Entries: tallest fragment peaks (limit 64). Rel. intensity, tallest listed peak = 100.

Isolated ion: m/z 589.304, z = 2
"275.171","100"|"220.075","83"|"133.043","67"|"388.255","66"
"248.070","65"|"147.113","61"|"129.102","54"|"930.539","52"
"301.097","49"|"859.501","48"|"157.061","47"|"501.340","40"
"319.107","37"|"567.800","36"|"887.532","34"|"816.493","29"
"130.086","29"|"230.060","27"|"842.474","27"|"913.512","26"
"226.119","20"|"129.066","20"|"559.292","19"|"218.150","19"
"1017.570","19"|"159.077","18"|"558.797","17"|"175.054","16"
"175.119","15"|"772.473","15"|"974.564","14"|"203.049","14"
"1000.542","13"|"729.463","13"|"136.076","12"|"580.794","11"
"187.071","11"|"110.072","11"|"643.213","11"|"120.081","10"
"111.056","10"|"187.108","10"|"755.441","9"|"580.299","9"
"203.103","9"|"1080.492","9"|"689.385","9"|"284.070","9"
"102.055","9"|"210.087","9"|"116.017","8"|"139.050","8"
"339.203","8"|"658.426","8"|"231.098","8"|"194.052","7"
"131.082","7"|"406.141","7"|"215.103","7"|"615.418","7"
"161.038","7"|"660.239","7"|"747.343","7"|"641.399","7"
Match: C(+57.02)SASNR(+0.98)IIGAK
Match confidence: 0.99
Chemical formula: C47H84N16O17S; Theoretical neutral mass: 1176.5921 Da; Bond coverage: 10 of 10; Protein match: Small ribosomal subunit protein eS21 (RPS21, P63220); Organism: Homo sapiens; Residues whose order the peaks leave open: none
Matched peaks: 129.066 (internal-GA); 129.102 (y1-H2O); 130.086 (y1-NH3); 131.082 (internal-SA-CO); 133.043 (a1); 147.113 (y1); 159.077 (internal-SA); 218.150 (y2); 220.075 (a2); 230.060 (b2-H2O); 248.070 (b2); 275.171 (y3); 301.097 (b3-H2O); 319.107 (b3); 388.255 (y4); 406.141 (b4); 501.340 (y5); 580.299 (precursor-H2O^2+); 580.794 (precursor-NH3^2+); 641.399 (y6-NH3); 658.426 (y6); 660.239 (b6-NH3); 755.441 (y7-NH3); 772.473 (y7); 842.474 (y8-NH3); 859.501 (y8); 913.512 (y9-NH3); 930.539 (y9); 1000.542 (y10-NH3); 1017.570 (y10)

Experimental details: The specimen is from Homo sapiens. Enzyme used for proteolysis: trypsin. Fragmentation by HCD.